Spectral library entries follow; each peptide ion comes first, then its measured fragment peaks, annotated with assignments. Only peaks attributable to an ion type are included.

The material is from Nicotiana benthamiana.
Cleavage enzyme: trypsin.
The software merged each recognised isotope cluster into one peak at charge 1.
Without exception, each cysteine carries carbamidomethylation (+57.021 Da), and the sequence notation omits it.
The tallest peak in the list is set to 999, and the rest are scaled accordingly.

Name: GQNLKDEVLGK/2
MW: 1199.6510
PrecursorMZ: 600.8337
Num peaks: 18
129.102 999 y1-H2O+
130.086 234 y1-NH3+
147.113 746 y1+
169.060 176 b2-NH3+
186.087 592 b2+
186.123 176 y2-H2O+
204.134 928 y2+
300.130 319 b3+
317.218 327 y3+
342.201 807 int EVL
357.213 145 int LKD
413.215 153 b4+
660.357 346 y6+
785.376 187 b7+
788.452 453 y7+
884.446 372 b8+
997.536 263 b9+
1015.581 910 y9+
Match confidence: very strong

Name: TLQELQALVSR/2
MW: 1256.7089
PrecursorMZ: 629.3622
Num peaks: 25
101.071 450 immonium Q
102.055 59 immonium E
175.119 138 y1+
187.144 938 a2+
197.129 38 b2-H2O+
215.139 301 b2+
242.150 210 int LQ
258.108 206 int QE
262.151 223 y2+
325.186 49 b3-H2O+
343.197 143 b3+
361.220 222 y3+
371.192 123 int LQE
454.230 61 b4-H2O+
472.240 121 b4+
474.303 187 y4+
545.341 476 y5+
585.326 42 b5+
656.375 64 y6-NH3+
673.398 664 y6+
786.483 558 y7+
915.526 875 y8+
1025.573 762 y9-H2O+
1026.558 199 y9-NH3+
1043.583 999 y9+
Match confidence: very strong

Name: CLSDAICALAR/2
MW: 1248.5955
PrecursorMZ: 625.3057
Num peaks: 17
133.043 88 a1+
175.119 54 y1+
246.127 691 a2+
246.155 30 y2+
274.122 169 b2+
359.239 32 y3+
361.154 73 b3+
430.276 31 y4+
476.180 26 b4+
547.219 30 b5+
590.308 236 y5+
703.391 172 y6+
774.428 186 y7+
889.456 200 y8+
958.471 29 y9-H2O+
976.486 999 y9+
1089.570 51 y10+
Match confidence: very strong

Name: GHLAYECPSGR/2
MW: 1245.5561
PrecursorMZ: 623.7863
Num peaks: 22
110.071 30 immonium H
167.093 178 a2+
175.119 57 y1+
185.092 15 int PS
195.087 999 b2+
223.155 17 int HL-CO
251.150 19 int HL
280.176 15 a3+
290.161 39 b3-H2O+
308.171 423 b3+
379.208 163 b4+
399.199 35 y4-NH3+
416.224 82 y4+
514.277 14 a5+
542.271 50 b5+
576.255 140 y5+
671.313 25 b6+
705.297 167 y6+
868.360 464 y7+
939.398 882 y8+
1052.481 795 y9+
1189.542 65 y10+
Match confidence: very strong